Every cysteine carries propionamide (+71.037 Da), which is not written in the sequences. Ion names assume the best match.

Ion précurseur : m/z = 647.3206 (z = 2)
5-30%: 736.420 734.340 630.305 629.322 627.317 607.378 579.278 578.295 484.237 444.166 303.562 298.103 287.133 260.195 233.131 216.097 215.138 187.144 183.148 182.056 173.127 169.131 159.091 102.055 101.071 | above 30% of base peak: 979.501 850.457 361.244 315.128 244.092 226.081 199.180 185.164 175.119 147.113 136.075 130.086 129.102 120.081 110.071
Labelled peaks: b2 at 244.092, y1 at 147.113, imm. F at 120.081, y1-H2O at 129.102, y3 at 361.244, y7 at 850.457, y8 at 979.501, b2-H2O at 226.081, b3 at 315.128, y1-NH3 at 130.086, y6 at 736.420, a3 at 287.133, a1 at 102.055, y5 at 607.378, y2 at 260.195, a2 at 216.097, b3-NH3 at 298.103, b4 at 444.166, internal TI-CO at 187.144, internal TI at 215.138
ID: [Formyl]-TNAENEFVTIK (very likely)
Modifications: formylation on the N-terminus
Elemental formula: C56H88N14O21
Matched intensity: 62%
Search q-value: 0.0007
From protein: Keratin, type II cytoskeletal 1 (KRT1, P04264)
Protein positions: 278-288
Stretches of unproven order: T1-N2, F7-V8

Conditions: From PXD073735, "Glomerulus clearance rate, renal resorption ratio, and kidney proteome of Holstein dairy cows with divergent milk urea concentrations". The sample was taken from Bos taurus. Sample details: strain: German Holstein; material: kidney cortex and medulla; medium: total mixed ration, 15% crude protein. Digest: trypsin. Recorded on Q Exactive HF.